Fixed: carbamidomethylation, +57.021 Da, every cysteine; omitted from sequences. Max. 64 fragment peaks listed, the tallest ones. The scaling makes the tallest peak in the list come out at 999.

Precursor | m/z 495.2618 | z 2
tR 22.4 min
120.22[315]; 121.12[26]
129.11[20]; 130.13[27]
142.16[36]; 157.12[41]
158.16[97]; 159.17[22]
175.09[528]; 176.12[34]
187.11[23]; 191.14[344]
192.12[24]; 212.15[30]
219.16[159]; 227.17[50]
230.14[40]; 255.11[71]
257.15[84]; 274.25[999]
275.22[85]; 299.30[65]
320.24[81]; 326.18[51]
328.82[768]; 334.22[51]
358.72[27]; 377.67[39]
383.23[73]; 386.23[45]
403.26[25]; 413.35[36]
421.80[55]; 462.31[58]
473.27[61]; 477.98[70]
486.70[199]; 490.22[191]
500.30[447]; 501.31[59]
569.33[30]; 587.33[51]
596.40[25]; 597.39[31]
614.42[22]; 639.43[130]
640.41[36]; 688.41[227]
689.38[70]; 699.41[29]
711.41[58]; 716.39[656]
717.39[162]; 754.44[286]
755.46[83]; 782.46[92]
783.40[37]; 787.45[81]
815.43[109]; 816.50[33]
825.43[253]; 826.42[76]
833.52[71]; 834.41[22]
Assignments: 175.09 -> y1 | 274.25 -> y2 | 403.26 -> y3 | 500.30 -> y4 | 328.82 -> y5²⁺ | 219.16 -> b2 | 334.22 -> b3 | 490.22 -> b4 | 587.33 -> b5 | 716.39 -> b6 | 815.43 -> b7 | 157.12 -> y1-H2O | 158.16 -> y1-NH3 | 257.15 -> y2-NH3 | 639.43 -> y5-NH3 | 754.44 -> y6-NH3 | 825.43 -> y7-NH3 | 473.27 -> b4-NH3 | 569.33 -> b5-H2O | 699.41 -> b6-NH3 | 191.14 -> a2 | 462.31 -> a4 | 688.41 -> a6 | 787.45 -> a7 | 501.31 -> y4 iso1 | 640.41 -> y5-NH3 iso1 | 717.39 -> b6 iso1 | 755.46 -> y6-NH3 iso1 | 816.50 -> b7 iso1 | 826.42 -> y7-NH3 iso1
Possible sequences: {"FADRPEVR": "99%"}
Modified residues: none
Precursor error: +0.0 ppm
Matched intensity: 76%
Measured neutral mass: 988.509 Da

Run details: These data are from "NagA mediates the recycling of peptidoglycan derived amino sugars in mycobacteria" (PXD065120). Organism(s): Mycolicibacterium smegmatis. Sample details: material: whole cells; medium: Middlebrook 7H9; time: mid-exponential phase (OD600 0.8); genotype: nagA deletion mutant. Digestion of the proteins employed trypsin. Measured on Orbitrap Fusion. Low-resolution MS/MS; allow 0.5 m/z on fragment masses.